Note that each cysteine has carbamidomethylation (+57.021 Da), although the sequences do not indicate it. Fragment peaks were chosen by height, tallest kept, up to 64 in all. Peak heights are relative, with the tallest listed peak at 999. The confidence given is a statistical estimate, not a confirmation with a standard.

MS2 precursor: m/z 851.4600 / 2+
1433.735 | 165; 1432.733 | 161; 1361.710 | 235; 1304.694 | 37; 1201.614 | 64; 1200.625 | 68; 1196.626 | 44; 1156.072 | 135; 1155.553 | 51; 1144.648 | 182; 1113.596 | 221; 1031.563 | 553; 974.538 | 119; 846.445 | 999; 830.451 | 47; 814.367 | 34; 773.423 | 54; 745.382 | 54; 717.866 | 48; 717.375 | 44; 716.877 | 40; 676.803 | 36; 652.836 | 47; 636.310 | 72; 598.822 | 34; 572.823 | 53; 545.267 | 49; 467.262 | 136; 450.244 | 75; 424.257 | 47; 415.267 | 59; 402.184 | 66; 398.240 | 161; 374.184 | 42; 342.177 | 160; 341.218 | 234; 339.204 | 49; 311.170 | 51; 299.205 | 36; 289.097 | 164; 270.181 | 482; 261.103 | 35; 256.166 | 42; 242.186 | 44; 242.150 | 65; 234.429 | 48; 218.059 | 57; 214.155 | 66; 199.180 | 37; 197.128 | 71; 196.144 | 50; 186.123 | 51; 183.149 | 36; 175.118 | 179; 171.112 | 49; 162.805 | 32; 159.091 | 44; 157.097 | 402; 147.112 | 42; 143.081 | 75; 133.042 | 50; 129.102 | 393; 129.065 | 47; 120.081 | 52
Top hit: (carb)-LIAGCIGKPLGEQFR - confident
Modified residues: carbamylation on the N-terminus
Formula: C75H124N22O21S
Mass error: +1.3 ppm
Explained intensity: 71%
Bonds covered: 11 of 14
Source protein: Exportin-5 (XPO5, Q9HAV4)
Residues: 1153-1167
Organism: Homo sapiens
Order taken from the database: P9-L10, G11-E12, Q13-F14
Explained peaks:
m/z 846.445: y7
m/z 1031.563: y9
m/z 270.181: b2
m/z 157.097: b1
m/z 129.102: a1
m/z 1361.710: y12
m/z 341.218: b3
m/z 1144.648: y10
m/z 175.118: y1
m/z 1433.735: y13+i
m/z 289.097: int AGC
m/z 1432.733: y13
m/z 398.240: b4
m/z 974.538: y8
m/z 450.244: y3
m/z 636.310: y5
m/z 242.150: int IAG
m/z 218.059: int GC
m/z 773.423: y14(2+)
m/z 572.823: y10(2+)
m/z 120.081: immonium F
m/z 186.123: int GK
m/z 133.042: immonium C(cam)
m/z 171.112: int IG
m/z 129.065: int AG
m/z 652.836: y11(2+)
m/z 717.375: y13(2+)+i
m/z 242.186: a2
m/z 716.877: y13(2+)
m/z 299.205: int IGK

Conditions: This sample is of Homo sapiens origin. Sample conditions: material: lung tissue; clinical group: lung squamous cell carcinoma tumor; method: label-free LC-MS/MS, Q Exactive, basic reversed-phase fractionation; fraction: bRPLC fraction 11. Digestion was done with trypsin. Fragmentation method: HCD.